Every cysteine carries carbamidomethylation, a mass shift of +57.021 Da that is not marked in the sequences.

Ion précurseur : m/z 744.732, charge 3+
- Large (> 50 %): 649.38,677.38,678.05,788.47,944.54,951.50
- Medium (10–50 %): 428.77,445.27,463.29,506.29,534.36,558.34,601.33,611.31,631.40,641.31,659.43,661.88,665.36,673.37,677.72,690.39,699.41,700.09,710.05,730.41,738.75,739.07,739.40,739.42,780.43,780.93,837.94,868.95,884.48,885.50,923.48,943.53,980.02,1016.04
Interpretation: TTKNLDYVATSIHEAVTKIQ (prob. 0.90)
PTMs: none; Explained intensity: 34%; Backbone bonds with an ion: 8 of 19; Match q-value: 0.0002; Source protein: Aspartate aminotransferase, cytoplasmic (GOT1, P17174); Protein positions: 394-413; Organism: Homo sapiens; Neutral mass: 2231.174 Da; Residues whose order the peaks leave open: Y7-V8, A9-H13, A15-Q20
Ion assignments: {"b4": 445.27, "b5": 558.34, "y12^2": 649.38, "y6": 659.43, "b6": 673.37, "y18^3": 677.72, "parent-H2O^3": 738.75, "y14^2": 780.43, "y7": 788.47, "y15^2": 837.94, "y17^2": 951.50, "y18^2": 1016.04}

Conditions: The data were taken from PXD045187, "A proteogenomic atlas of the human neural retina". The sample was sourced from Homo sapiens. Sample conditions: material: neural retina; clinical group: healthy (no visual impairment). Cleavage enzyme: chymotrypsin. Instrument used: timsTOF Pro 2. The fragment scans are low resolution (about ±0.5 m/z).